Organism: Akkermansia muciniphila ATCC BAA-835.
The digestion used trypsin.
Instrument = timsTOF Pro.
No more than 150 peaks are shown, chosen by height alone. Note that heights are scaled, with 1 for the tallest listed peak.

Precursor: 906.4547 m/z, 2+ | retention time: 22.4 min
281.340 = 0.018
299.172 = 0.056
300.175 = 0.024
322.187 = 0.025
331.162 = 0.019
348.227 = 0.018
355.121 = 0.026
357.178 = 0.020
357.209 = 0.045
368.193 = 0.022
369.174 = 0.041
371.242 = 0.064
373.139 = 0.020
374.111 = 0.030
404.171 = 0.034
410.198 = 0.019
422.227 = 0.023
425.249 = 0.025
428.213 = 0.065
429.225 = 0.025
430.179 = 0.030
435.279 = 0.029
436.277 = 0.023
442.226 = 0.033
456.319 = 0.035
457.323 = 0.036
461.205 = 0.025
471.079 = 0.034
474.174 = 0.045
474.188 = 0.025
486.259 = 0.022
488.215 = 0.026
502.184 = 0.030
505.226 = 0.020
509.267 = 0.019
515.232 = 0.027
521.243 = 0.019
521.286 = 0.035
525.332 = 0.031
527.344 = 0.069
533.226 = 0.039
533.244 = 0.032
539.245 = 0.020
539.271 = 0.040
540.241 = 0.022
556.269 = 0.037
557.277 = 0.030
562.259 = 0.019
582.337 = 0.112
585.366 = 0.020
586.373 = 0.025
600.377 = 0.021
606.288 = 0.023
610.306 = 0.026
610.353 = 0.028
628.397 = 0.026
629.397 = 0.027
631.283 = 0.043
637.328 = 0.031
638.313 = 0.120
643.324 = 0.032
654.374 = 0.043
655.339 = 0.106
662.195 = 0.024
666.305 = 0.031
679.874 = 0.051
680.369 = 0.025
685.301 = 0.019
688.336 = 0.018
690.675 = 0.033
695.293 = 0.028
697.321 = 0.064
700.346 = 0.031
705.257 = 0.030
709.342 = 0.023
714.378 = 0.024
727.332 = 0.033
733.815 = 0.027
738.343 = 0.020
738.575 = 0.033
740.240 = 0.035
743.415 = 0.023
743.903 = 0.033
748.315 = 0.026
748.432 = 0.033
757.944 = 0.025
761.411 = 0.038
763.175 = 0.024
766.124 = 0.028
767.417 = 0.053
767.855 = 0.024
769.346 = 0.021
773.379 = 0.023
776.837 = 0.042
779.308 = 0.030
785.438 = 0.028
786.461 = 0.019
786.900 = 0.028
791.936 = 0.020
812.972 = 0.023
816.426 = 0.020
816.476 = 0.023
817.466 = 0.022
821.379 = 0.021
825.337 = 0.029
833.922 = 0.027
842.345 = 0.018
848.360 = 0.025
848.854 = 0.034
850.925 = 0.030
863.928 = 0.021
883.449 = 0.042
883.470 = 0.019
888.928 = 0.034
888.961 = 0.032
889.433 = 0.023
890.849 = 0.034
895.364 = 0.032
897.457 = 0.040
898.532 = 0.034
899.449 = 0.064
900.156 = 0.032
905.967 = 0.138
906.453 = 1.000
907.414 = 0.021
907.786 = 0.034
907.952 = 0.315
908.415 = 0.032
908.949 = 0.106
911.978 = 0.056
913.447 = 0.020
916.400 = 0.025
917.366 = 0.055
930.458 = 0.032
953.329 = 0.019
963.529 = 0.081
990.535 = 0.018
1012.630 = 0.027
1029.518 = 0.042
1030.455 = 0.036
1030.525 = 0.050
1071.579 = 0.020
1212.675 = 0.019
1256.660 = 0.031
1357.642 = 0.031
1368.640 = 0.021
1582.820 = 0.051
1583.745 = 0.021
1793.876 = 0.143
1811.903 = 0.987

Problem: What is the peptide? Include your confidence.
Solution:
1) QAVEQVQFDNAFIFR (near certain, 99%)

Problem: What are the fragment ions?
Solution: [(906.453, "precursor²⁺"), (1811.903, "precursor"), (638.313, "b6-NH3"), (582.337, "y4"), (655.339, "b6"), (428.213, "b4"), (299.172, "b3"), (767.417, "y6"), (1030.525, "y8+i"), (1029.518, "y8"), (897.457, "precursor-H2O²⁺"), (556.269, "b5"), (930.458, "b8"), (637.328, "b6-H2O"), (1256.660, "y10"), (435.279, "y3"), (833.922, "y14-NH3²⁺"), (322.187, "y2"), (300.175, "b3+i"), (539.245, "b5-NH3"), (913.447, "b8-NH3"), (410.198, "b4-H2O")]

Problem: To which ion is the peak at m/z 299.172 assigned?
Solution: At m/z 299.172 the ion is b3, which denotes the first 3 residues (QAV), charge 1+.

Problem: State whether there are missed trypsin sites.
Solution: None were missed.